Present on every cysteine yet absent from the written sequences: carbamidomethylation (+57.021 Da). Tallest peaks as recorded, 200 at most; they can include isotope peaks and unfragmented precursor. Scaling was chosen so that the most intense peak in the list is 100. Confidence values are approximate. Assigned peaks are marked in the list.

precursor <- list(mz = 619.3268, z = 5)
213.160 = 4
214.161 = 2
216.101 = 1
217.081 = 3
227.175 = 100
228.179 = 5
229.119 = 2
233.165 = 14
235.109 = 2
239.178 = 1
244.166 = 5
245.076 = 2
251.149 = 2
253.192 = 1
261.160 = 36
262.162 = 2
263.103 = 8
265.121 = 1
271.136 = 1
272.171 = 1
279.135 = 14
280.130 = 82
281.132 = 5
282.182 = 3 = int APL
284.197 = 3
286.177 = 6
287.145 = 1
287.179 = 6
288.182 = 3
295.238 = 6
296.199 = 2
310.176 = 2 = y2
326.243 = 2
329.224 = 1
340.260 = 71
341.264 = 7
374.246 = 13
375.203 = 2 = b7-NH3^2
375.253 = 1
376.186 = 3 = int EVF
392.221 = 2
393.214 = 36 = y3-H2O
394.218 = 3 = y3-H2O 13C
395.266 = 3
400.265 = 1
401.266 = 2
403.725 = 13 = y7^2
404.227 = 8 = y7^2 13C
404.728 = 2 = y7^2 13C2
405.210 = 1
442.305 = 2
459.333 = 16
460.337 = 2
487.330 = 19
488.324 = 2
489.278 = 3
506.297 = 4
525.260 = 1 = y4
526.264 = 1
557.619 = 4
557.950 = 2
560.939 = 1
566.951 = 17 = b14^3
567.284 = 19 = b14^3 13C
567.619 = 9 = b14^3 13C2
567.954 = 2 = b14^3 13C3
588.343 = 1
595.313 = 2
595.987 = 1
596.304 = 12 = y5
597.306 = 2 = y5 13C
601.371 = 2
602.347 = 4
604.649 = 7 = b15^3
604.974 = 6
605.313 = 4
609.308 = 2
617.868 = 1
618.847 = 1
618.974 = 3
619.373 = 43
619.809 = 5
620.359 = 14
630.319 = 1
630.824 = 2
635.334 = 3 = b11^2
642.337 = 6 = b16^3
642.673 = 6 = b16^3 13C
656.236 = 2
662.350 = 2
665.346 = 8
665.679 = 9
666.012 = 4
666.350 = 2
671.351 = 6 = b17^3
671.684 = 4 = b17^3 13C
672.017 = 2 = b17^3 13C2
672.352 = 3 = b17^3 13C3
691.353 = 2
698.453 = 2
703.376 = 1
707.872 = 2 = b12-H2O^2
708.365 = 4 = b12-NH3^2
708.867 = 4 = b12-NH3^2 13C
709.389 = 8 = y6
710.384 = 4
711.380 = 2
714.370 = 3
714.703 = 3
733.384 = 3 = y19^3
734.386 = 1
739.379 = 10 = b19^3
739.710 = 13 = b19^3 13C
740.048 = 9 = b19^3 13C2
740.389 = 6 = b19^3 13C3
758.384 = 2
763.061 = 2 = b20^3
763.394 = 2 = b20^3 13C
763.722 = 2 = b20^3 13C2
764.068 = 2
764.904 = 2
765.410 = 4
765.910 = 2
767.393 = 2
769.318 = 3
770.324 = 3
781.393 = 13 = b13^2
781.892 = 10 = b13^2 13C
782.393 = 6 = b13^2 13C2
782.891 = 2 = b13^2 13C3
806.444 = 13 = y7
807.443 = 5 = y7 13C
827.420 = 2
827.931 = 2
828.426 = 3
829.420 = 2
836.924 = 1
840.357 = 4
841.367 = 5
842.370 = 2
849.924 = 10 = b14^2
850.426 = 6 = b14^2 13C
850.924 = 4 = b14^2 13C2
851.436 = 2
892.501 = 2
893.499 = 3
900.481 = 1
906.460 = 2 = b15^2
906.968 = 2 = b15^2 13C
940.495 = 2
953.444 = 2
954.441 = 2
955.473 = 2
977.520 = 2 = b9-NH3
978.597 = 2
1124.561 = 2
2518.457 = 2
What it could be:
1. RGEGRPLEVFQYEHILSFGAPLANTYK: 99%
Modifications: none
Formula: C142H214N38O40
Monoisotopic mass: 3091.5880 Da
Precursor error: +3.1 ppm
Bonds covered: 13 of 26
Source protein: Unconventional myosin-X (MYO10, Q9HD67)
Location: 1985-2011
Taxon: Homo sapiens
Observed mass: 3091.598 Da

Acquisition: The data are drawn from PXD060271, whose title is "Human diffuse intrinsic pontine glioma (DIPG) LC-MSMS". Source species: Homo sapiens. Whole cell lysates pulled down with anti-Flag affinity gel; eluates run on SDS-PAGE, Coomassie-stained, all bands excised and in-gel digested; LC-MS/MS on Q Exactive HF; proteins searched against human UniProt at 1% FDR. Experimental condition: material: cells; extract: anti-Flag immunoprecipitation. Proteolysis: trypsin. The fragmentation method was HCD, and the measurements were made on Q Exactive HF.